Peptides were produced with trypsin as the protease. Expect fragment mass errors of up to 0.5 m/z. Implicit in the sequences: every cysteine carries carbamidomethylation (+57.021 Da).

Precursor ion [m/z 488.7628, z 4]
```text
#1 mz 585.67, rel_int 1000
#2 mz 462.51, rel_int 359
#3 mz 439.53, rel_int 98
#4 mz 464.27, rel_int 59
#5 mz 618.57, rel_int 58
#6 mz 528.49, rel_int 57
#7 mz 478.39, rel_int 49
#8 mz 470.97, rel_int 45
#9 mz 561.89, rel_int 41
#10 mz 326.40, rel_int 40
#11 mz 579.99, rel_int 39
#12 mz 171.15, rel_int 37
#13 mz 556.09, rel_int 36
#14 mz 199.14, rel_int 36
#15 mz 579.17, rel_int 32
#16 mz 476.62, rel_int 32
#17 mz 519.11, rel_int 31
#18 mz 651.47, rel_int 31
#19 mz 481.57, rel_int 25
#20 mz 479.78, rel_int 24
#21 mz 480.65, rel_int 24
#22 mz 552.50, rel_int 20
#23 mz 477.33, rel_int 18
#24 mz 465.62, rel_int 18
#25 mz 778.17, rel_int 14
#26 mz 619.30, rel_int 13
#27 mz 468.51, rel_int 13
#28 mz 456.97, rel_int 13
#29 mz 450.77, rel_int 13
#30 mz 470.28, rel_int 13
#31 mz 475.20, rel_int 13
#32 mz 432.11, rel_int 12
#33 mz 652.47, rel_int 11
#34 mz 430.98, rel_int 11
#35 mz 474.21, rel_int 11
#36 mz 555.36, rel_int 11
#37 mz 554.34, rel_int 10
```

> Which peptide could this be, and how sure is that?
VVAQCTHPHTGLPPGKPR, confident, 99%

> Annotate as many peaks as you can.
- y16+++, 585.67
- y4-H2O, 439.53
- y17+++, 618.57
- y6++, 326.40
- a2, 171.15
- b2, 199.14
- y14+++, 519.11

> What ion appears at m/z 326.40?
The peak at m/z 326.40 comes from y6++, that is, the last 6 residues (PPGKPR), charge 2+.

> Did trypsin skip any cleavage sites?
Zero.

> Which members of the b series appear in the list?
b2.